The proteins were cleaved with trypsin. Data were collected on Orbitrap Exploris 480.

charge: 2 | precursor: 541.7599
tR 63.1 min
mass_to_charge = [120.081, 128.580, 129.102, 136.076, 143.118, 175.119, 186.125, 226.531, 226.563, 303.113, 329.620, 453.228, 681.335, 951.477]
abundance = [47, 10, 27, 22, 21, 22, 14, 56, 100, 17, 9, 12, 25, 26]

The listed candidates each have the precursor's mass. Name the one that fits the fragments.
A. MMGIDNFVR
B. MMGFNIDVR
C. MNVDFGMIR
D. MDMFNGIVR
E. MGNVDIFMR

E, i.e. MGNVDIFMR. Count the b and y ions that match: 2 for A, 2 for B, 2 for C, 2 for D and 5 for E.

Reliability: 99%
Peak assignments:
mz,ion
120.081,F immonium
175.119,y1
303.113,b3
453.228,y3
681.335,y5
951.477,y8